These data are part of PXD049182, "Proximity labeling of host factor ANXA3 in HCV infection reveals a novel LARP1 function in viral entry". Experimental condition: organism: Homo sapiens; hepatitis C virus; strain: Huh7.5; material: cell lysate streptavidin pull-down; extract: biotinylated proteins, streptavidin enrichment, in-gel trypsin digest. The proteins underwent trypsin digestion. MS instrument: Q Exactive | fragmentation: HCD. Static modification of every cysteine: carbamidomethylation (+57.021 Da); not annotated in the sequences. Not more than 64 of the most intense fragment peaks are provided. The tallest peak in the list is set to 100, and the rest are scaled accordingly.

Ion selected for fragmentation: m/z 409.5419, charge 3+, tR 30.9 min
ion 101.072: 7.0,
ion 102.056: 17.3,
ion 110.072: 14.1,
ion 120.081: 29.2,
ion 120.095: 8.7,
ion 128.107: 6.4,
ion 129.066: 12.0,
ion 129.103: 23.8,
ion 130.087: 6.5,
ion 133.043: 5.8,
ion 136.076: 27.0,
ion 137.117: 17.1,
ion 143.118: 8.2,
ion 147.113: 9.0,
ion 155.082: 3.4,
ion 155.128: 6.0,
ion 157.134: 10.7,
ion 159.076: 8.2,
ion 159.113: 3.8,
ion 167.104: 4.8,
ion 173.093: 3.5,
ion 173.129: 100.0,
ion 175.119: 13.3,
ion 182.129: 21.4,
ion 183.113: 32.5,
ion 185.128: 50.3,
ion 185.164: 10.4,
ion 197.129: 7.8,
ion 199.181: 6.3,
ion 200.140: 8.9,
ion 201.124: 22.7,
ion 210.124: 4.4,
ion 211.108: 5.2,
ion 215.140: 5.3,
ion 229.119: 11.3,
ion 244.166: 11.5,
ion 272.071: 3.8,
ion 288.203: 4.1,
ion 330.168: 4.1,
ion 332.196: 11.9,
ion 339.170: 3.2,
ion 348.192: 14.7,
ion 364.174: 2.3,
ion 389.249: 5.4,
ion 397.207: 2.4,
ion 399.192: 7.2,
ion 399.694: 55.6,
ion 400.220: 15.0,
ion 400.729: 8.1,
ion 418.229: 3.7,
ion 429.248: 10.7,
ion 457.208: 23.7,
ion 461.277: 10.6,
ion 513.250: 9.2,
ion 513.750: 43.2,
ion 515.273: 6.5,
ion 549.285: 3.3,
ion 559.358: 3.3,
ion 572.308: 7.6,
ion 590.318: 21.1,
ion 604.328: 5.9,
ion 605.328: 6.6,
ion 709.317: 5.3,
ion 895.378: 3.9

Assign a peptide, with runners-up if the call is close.
SLLDACESR[Label:13C(6)15N(4)]R[Label:13C(6)15N(4)]
Assignment confidence: 99%

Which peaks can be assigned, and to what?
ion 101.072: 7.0 ?,
ion 102.056: 17.3 imm E,
ion 110.072: 14.1 ?,
ion 120.081: 29.2 ?,
ion 120.095: 8.7 ?,
ion 128.107: 6.4 ?,
ion 129.066: 12.0 ?,
ion 129.103: 23.8 ?,
ion 130.087: 6.5 ?,
ion 133.043: 5.8 imm C(cam),
ion 136.076: 27.0 ?,
ion 137.117: 17.1 ?,
ion 143.118: 8.2 ?,
ion 147.113: 9.0 ?,
ion 155.082: 3.4 ?,
ion 155.128: 6.0 ?,
ion 157.134: 10.7 ?,
ion 159.076: 8.2 ?,
ion 159.113: 3.8 ?,
ion 167.104: 4.8 ?,
ion 173.093: 3.5 ?,
ion 173.129: 100.0 a2,
ion 175.119: 13.3 ?,
ion 182.129: 21.4 ?,
ion 183.113: 32.5 b2-18,
ion 185.128: 50.3 y1,
ion 185.164: 10.4 ?,
ion 197.129: 7.8 ?,
ion 199.181: 6.3 ?,
ion 200.140: 8.9 ?,
ion 201.124: 22.7 b2,
ion 210.124: 4.4 ?,
ion 211.108: 5.2 ?,
ion 215.140: 5.3 ?,
ion 229.119: 11.3 ?,
ion 244.166: 11.5 ?,
ion 272.071: 3.8 ?,
ion 288.203: 4.1 ?,
ion 330.168: 4.1 ?,
ion 332.196: 11.9 ?,
ion 339.170: 3.2 ?,
ion 348.192: 14.7 ?,
ion 364.174: 2.3 y5^2,
ion 389.249: 5.4 ?,
ion 397.207: 2.4 ?,
ion 399.192: 7.2 ?,
ion 399.694: 55.6 y6^2,
ion 400.220: 15.0 ?,
ion 400.729: 8.1 ?,
ion 418.229: 3.7 ?,
ion 429.248: 10.7 ?,
ion 457.208: 23.7 y7^2,
ion 461.277: 10.6 ?,
ion 513.250: 9.2 ?,
ion 513.750: 43.2 y8^2,
ion 515.273: 6.5 ?,
ion 549.285: 3.3 ?,
ion 559.358: 3.3 ?,
ion 572.308: 7.6 ?,
ion 590.318: 21.1 ?,
ion 604.328: 5.9 ?,
ion 605.328: 6.6 ?,
ion 709.317: 5.3 ?,
ion 895.378: 3.9 ?